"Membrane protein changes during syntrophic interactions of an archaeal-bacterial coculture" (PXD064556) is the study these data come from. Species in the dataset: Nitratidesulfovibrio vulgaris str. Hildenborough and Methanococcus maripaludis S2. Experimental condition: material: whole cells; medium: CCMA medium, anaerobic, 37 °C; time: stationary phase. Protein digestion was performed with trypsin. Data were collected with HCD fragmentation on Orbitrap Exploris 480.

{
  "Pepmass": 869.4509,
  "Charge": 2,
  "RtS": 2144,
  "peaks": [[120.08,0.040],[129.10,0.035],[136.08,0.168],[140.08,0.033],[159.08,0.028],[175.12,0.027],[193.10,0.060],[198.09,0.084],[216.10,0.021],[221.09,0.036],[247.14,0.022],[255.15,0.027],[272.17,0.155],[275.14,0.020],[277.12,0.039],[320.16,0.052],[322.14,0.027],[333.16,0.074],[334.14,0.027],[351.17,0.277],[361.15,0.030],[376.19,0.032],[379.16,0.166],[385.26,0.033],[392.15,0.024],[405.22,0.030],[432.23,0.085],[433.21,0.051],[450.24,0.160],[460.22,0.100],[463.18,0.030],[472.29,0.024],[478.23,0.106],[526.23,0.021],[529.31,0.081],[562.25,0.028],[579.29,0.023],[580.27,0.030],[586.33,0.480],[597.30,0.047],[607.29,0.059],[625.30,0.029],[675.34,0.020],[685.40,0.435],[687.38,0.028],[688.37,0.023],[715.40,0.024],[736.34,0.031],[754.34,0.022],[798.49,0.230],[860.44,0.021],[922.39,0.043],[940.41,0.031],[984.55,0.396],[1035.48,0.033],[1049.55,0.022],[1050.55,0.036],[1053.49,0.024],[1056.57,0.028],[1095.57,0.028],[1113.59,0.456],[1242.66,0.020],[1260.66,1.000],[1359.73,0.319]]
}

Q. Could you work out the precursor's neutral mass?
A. Result 1736.887 Da; calc: (m/z − 1.00728) × 2.

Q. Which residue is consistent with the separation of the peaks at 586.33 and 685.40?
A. Subtraction gives 99.07, which matches the residue mass of valine (V) (99.07).

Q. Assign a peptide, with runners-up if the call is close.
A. GTGYVFEDAIVGGSIPR, probability 0.99

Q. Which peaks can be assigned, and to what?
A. 120.08: immonium F | 136.08: immonium Y | 159.08: b2 | 175.12: y1 | 193.10: internal-GY-CO | 198.09: b3-H2O | 216.10: b3 | 221.09: internal-GY | 247.14: internal-VF | 255.15: y2-NH3 | 272.17: y2 | 277.12: internal-FE | 320.16: internal-GYV | 322.14: internal-TGY | 351.17: a4 | 361.15: b4-H2O | 376.19: internal-VFE | 379.16: b4 | 385.26: y3 | 392.15: internal-FED | 450.24: a5 | 460.22: b5-H2O | 463.18: internal-FEDA | 472.29: y4 | 478.23: b5 | 529.31: y5 | 586.33: y6 | 597.30: a6 | 607.29: b6-H2O | 625.30: b6 | 685.40: y7 | 736.34: b7-H2O | 754.34: b7 | 798.49: y8 | 860.44: prec-H2O^2 | 922.39: b9-H2O | 940.41: b9 | 984.55: y10 | 1035.48: b10-H2O | 1053.49: b10 | 1113.59: y11 | 1242.66: y12-H2O | 1260.66: y12 | 1359.73: y13

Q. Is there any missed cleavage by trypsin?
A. Zero missed sites.